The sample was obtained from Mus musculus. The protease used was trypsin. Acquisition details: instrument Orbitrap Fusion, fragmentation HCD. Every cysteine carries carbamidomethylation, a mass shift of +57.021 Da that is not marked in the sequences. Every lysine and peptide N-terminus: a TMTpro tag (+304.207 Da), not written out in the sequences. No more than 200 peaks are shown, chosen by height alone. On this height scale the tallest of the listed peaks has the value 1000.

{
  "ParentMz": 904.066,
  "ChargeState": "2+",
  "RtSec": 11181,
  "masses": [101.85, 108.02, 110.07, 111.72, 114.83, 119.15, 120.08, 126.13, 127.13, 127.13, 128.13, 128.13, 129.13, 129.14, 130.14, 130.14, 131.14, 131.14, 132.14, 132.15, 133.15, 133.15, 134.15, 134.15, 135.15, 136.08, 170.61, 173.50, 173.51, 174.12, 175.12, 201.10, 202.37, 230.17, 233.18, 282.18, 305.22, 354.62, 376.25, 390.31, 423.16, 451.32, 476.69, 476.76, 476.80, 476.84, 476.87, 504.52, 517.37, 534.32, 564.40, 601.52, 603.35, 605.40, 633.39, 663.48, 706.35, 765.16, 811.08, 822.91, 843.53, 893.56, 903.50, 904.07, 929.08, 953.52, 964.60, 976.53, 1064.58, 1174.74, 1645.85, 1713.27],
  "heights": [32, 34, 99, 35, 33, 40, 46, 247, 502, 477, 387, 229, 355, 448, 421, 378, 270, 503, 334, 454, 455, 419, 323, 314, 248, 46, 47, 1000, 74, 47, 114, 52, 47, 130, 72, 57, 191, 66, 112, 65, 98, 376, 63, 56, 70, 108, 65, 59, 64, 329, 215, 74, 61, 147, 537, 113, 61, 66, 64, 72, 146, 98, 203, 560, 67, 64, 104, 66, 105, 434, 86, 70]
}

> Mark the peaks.
* 126.13 = tag reporter
* 127.13 = tag reporter
* 127.13 = tag reporter
* 128.13 = tag reporter
* 128.13 = tag reporter
* 129.13 = tag reporter
* 129.14 = tag reporter
* 130.14 = tag reporter
* 130.14 = tag reporter
* 131.14 = tag reporter
* 131.14 = tag reporter
* 132.14 = tag reporter
* 132.15 = tag reporter
* 133.15 = tag reporter
* 133.15 = tag reporter
* 134.15 = tag reporter
* 134.15 = tag reporter
* 135.15 = tag reporter
* 282.18 = internal PLA
* 305.22 = tag ion
* 376.25 = b1
* 451.32 = y1
* 534.32 = b3
* 564.40 = y2
* 605.40 = a4
* 633.39 = b4
* 663.48 = y3
* 843.53 = b6
* 893.56 = y5
* 904.07 = parent^2+
* 964.60 = y6
* 1174.74 = y8

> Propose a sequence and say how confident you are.
AGTVPLATEVLK (99%)

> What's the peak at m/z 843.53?
m/z 843.53 is b6: the first 6 residues (AGTVPL), charge 1+.

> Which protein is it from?
Pleckstrin homology domain-containing family A member 2 (Plekha2, Q9ERS5), residues 119 to 130.

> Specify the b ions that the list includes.
b1, b3, b4 and b6.

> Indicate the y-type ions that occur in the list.
y1, y2, y3, y5, y6 and y8.